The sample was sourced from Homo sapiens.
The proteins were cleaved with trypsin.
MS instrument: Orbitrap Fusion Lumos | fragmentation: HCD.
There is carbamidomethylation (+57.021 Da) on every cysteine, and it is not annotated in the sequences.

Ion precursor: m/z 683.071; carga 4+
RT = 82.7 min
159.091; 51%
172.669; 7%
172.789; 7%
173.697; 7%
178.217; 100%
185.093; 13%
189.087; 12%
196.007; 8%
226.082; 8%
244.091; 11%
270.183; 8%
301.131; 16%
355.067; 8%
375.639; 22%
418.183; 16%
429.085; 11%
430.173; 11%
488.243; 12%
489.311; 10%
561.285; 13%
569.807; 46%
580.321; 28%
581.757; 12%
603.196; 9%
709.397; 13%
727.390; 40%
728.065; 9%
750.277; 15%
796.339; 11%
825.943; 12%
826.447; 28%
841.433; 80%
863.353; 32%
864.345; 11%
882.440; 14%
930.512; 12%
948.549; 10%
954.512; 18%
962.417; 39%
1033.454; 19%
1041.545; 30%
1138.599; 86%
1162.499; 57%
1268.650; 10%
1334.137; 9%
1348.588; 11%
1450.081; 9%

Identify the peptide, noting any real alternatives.
CSSMHFLVAEWNEPSINFYK[GG]R 99%

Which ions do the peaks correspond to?
  1138.599 y8
  841.433 y5
  1162.499 b10
  159.091 W immonium
  569.807 y8++
  727.390 y4
  962.417 b8
  863.353 b7
  1041.545 y7
  580.321 y3
  375.639 b6++
  1033.454 b9
  954.512 y6
  301.131 internal WN
  750.277 b6
  561.285 y8-NH3++
  185.093 internal PS
  581.757 b10++
  244.091 internal NE
  796.339 b13++
  430.173 internal EWN
  1348.588 b11
  603.196 b5
  226.082 internal NE-H2O